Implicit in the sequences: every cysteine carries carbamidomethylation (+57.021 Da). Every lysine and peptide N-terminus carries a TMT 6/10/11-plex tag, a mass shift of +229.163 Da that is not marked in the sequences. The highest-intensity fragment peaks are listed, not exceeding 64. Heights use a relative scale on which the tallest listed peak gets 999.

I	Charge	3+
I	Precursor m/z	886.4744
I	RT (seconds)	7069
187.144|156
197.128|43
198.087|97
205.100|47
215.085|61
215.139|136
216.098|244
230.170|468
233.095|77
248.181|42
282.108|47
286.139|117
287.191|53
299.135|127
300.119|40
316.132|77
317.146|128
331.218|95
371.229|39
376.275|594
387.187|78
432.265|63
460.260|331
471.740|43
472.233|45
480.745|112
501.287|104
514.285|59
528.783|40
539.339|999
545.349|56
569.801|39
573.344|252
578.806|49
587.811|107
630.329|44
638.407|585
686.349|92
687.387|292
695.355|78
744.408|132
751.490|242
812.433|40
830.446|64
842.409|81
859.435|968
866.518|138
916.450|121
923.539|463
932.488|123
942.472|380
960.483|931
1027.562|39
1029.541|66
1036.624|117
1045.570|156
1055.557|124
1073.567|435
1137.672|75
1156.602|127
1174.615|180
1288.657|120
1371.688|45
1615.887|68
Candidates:
#1 TELNGDTITNTMTLGDIVYK (near certain, 99%)
Modified residues: only the fixed ones | Molecular formula: C110[13C]8H195N25[15N]2O39S | Calculated monoisotopic mass: 2656.4035 Da | Precursor error: -0.8 ppm | Intensity explained: 87% | Bonds covered: 18 of 19 | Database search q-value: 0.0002 | Protein: Fatty acid-binding protein, liver (Fabp1, P12710) | Precursor neutral mass: 2656.401 Da | Specificity: one end was not made by the enzyme
Fragment ions:
376.275	y1
539.339	y2
638.407	y3
751.490	y4
866.518	y5
923.539	y6
1036.624	y7
1137.672	y8
331.218	b1
460.260	b2
573.344	b3
687.387	b4
744.408	b5
859.435	b6
960.483	b7
1073.567	b8
1174.615	b9
1288.657	b10
842.409	b6-NH3
942.472	b7-H2O
1055.557	b8-H2O
1156.602	b9-H2O
1371.688	b11-H2O
432.265	a2
545.349	a3
932.488	a7
1045.570	a8
187.144	TI-CO internal
197.128	TI-H2O internal
198.087	TN-H2O internal
205.100	TM-CO internal
215.085	TM-H2O internal
215.139	TI internal
216.098	TN internal
233.095	TM internal
286.139	LGD internal
299.135	TNT-H2O internal
317.146	TNT internal
387.187	GDTI internal
230.170	intact tag

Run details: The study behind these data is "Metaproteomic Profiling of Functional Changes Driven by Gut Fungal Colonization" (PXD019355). Taxon: Mus musculus. Conditions of this sample: material: jejunal tissue. Cleavage enzyme: trypsin. Spectra were recorded on Orbitrap Fusion Lumos using HCD fragmentation.